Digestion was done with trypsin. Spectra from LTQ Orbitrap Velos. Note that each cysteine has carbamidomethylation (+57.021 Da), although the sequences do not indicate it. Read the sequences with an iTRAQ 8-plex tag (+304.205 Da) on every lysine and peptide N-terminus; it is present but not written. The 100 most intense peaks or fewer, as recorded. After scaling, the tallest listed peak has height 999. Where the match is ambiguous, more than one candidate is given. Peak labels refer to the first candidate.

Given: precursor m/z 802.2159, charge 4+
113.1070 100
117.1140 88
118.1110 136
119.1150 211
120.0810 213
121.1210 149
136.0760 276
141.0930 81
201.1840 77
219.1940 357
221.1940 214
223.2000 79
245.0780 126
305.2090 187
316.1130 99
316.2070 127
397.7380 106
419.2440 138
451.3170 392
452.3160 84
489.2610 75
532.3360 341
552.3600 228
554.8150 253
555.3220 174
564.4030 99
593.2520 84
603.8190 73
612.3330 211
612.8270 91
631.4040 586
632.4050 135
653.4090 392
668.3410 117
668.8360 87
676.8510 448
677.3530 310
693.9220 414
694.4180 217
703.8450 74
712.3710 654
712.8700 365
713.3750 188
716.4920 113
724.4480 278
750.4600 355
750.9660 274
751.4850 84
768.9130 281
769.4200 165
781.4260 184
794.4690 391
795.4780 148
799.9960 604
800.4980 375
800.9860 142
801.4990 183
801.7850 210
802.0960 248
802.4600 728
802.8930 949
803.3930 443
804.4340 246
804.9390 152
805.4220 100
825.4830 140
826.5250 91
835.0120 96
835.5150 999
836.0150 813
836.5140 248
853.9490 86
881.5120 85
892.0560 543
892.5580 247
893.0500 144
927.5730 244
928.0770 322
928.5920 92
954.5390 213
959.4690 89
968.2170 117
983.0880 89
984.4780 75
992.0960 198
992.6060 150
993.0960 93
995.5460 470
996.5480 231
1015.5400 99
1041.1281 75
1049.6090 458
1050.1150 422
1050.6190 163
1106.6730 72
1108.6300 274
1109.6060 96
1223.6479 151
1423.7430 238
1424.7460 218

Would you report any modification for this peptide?
No, nothing to report.

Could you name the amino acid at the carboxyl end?
Residue: lysine (K).

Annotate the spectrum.
113.1070 reporter | 117.1140 reporter | 118.1110 reporter | 119.1150 reporter | 121.1210 reporter | 136.0760 imm. Y | 245.0780 int(DE) | 305.2090 cleaved tag | 316.1130 int(DEA) | 451.3170 y1 | 452.3160 y1 isotope | 532.3360 b2 | 552.3600 y2 | 631.4040 b3 | 632.4050 b3 isotope | 653.4090 y3 | 693.9220 y7 2+ | 694.4180 y7 2+ isotope | 716.4920 int(AVLK) | 724.4480 y4 | 750.4600 y8 2+ | 750.9660 y8 2+ isotope | 794.4690 b4 | 795.4780 b4 isotope | 799.9960 y9 2+ | 800.4980 y9 2+ isotope | 825.4830 y5 | 835.5150 y10 2+ | 836.0150 y10 2+ isotope | 836.5140 y10 2+ 2nd isotope | 892.0560 y11 2+ | 892.5580 y11 2+ isotope | 927.5730 y12 2+ | 928.0770 y12 2+ isotope | 954.5390 y6 | 983.0880 y13-H2O 2+ | 992.0960 y13 2+ | 992.6060 y13 2+ isotope | 995.5460 b6 | 996.5480 b6 isotope | 1049.6090 y14 2+ | 1050.1150 y14 2+ isotope | 1050.6190 y14 2+ 2nd isotope | 1108.6300 b7 | 1223.6479 b8 | 1423.7430 b10 | 1424.7460 b10 isotope

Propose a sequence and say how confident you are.
1) NIVYSNIDEAIAVLKETATTK (prob. 99%)